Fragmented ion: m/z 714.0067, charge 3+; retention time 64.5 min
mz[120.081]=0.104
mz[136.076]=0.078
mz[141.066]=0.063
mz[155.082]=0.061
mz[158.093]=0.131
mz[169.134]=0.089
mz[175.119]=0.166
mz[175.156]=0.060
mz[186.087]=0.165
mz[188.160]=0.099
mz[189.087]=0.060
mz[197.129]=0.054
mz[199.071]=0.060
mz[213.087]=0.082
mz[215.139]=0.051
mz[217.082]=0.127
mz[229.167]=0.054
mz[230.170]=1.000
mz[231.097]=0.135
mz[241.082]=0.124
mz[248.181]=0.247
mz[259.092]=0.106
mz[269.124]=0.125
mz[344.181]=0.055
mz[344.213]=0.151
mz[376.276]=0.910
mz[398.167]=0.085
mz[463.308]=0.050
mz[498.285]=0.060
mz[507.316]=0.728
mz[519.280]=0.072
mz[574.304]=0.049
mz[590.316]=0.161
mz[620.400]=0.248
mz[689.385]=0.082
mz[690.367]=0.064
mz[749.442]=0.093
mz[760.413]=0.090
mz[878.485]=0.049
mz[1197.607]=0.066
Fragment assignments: 158.093 [a2]; 186.087 [b2]; 189.087 [int(SE-CO)]; 199.071 [int(SE-H2O)]; 213.087 [int(TE-H2O)]; 217.082 [int(SE)]; 230.170 [whole tag]; 231.097 [int(TE)]; 241.082 [int(EE-H2O)]; 259.092 [int(EE)]; 269.124 [b3-H2O]; 344.181 [int(TEL)]; 376.276 [y1]; 398.167 [b4-H2O]; 507.316 [y2]; 620.400 [y3]; 749.442 [y4]; 878.485 [y5]
Call: NATELQNSGMSEEELMK[+229.1629]
Probability: 90%
Other possibilities: none
Modified residues: a TMT 6/10/11-plex tag on K17
Theoretical neutral mass: 2139.0027 Da
Error: -2.1 ppm
Cleavages seen: 6 of 16
Source protein: Peroxisomal biogenesis factor 19 (Pex19, Q8VCI5)
Location: 139-155
Species: Mus musculus

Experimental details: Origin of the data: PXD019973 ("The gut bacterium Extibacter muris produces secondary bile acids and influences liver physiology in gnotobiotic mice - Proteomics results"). The sample analysed here came from Mus musculus. Sample conditions: material: liver. Digested with trypsin. The mass spectrometer used for acquisition was Q Exactive HF.